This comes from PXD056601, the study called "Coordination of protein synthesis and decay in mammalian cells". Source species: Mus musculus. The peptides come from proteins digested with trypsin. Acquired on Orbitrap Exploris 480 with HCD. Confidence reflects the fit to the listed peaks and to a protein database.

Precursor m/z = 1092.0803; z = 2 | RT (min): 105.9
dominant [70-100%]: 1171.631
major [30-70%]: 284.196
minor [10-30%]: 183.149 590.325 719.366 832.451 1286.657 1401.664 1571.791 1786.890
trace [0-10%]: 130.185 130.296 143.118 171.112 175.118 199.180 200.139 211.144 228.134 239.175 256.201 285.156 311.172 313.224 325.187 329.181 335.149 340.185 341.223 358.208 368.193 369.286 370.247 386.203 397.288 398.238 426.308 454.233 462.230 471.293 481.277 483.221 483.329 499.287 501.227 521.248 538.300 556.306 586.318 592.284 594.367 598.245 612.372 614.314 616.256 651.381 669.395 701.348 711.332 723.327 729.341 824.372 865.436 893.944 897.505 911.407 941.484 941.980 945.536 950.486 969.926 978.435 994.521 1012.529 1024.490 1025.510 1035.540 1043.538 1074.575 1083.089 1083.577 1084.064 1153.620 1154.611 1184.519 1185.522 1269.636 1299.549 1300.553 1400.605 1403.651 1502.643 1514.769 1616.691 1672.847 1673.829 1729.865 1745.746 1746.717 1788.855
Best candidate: IGIIGGTGLDDPEILEGRTEK
Match confidence: secure
Formula: C94H159N25O34
Explained intensity: 56%
Bond coverage: 16 of 20
Protein match: S-methyl-5'-thioadenosine phosphorylase (Mtap, Q9CQ65)
Location: 12-32
Taxon: Mus musculus
Residues whose order the peaks leave open: G17-K21
Annotation: 143.118: a2+, 171.112: b2+, 256.201: a3+, 284.196: b3+, 329.181: internal-IGGT, 340.185: internal-PEI, 586.318: y10++, 590.325: y5+, 594.367: b7-H2O+, 612.372: b7+, 651.381: b8-H2O+, 669.395: b8+, 701.348: y12++, 719.366: y6+, 832.451: y7+, 865.436: y16++, 893.944: y17++, 897.505: b10+, 941.484: y18-H2O++, 941.980: y18-NH3++, 945.536: y8+, 950.486: y18++, 994.521: b11-H2O+, 1012.529: b11+, 1035.540: y20++, 1074.575: y9+, 1083.577: precursor-NH3++, 1153.620: y10-H2O+, 1154.611: y10-NH3+, 1171.631: y10+, 1269.636: y11-NH3+, 1286.657: y11+, 1514.769: y13+, 1571.791: y14+, 1672.847: y15+, 1729.865: y16+, 1786.890: y17+
Probable co-eluting peptide: NLPIENTTDC(+57.02)LSTMASVC(+57.02)R (2+, m/z 1091.50): 175.118: y1+, 228.134: b2+, 325.187: b3+, 335.149: y2+, 521.248: y4+, 592.284: y5+, 723.327: y6+, 824.372: y7+, 911.407: y8+, 1024.490: y9+, 1184.519: y10+, 1299.549: y11+, 1400.605: y12+